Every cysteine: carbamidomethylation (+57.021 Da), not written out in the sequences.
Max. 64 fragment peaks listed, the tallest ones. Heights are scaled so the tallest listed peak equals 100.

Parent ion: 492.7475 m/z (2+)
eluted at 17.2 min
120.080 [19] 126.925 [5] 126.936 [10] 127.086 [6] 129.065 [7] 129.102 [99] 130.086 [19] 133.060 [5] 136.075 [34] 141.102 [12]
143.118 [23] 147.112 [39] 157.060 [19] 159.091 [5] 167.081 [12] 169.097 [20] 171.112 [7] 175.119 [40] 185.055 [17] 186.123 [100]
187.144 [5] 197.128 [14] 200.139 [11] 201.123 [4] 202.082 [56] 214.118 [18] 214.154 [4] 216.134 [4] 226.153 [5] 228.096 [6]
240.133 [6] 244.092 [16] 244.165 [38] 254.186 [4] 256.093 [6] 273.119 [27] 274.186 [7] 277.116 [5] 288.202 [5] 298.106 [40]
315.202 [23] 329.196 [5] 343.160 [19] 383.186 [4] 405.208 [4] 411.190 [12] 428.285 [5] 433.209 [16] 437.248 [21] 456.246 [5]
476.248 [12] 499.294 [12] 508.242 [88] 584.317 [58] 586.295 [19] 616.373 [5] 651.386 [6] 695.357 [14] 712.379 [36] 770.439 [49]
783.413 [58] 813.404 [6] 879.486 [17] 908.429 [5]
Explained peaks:
ion	m/z
y1 +R	175.119
y2 +V	274.186
y3 +Y	437.248
y4 +F	584.317
y5 +Q	712.379
y6 +A	783.413
b2 +SN	202.082
b3 +A	273.119
b2-NH3	185.055
b3-NH3	256.093
imm F	120.080
imm Y	136.075
Peptide call: SNAQFYVR [99%]
Calculated monoisotopic mass: 983.4825 Da; Precursor mass error: -2.1 ppm; Bond coverage: 6 of 7; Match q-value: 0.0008; From protein: Fibronectin type-II domain-containing protein (AWC38_SpisGene9410, A0A2B4SBX8); Residues: 392-399; Species: Stylophora pistillata; Observed mass: 983.480 Da; Residues whose order the peaks leave open: S1-N2

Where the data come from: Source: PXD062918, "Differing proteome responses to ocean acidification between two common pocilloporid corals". The sample under study is from Stylophora pistillata. The study asks how two pocilloporid corals, Stylophora pistillata and Pocillopora damicornis, adjust their proteomes to ocean acidification. Colonies were kept for about two months in seawater at control (~480 ppm), moderate (~940 ppm) or high (~2800 ppm) pCO2, and whole-body tissue was analysed by label-free quantitative proteomics with three or more replicates per species and treatment. Experimental condition: material: whole body tissue; treatment: seawater pCO2 ~940 ppm; time: 62 days; medium: seawater at 28 C; method: Q Exactive HF, label-free. Digestion: trypsin. MS/MS fragmentation: HCD.